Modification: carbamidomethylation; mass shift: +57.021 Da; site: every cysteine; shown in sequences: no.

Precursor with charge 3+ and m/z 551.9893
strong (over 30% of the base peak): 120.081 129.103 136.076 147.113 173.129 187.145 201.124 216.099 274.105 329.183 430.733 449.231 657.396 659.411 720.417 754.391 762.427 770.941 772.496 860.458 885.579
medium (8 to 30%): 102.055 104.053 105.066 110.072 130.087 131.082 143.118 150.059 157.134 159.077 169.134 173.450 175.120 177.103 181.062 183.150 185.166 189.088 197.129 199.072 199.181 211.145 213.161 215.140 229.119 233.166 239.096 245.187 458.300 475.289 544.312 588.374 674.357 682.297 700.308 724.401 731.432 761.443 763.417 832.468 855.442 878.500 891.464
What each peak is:
- 102.055: imm E
- 129.103: y1-H2O
- 130.087: y1-NH3
- 147.113: y1
- 187.145: a2
- 197.129: b2-H2O
- 215.140: b2
- 458.300: y4
- 720.417: y13++
- 762.427: y14-NH3++
- 770.941: y14++
Leading candidate: ITDENRLVAALPTIK, probable, 90%
Modified residues: none; Chemical formula: C73H128N20O23; Precursor error: -0.0 ppm; Explained intensity: 20%; Bond coverage: 4 of 14; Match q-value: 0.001; Order not shown by the fragments: D3-L11, P12-I14
Likely also present: SQLLAIAGSLK, charge 2, m/z 550.84; its peaks: b2 216.099, b3 329.183, y5 475.289, y6 588.374, y7 659.411, y8 772.496, y9 885.579

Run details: Experimental condition: organism: mouse cecal microbiota; treatment: 100% U-13C glucose labelling; medium: deoxygenated M9 medium with 0.3 g/L sodium thioglycolate; setting: anaerobic incubation. The proteins were cleaved with trypsin. Instrument used: Orbitrap Fusion Lumos. Fragmentation used: HCD.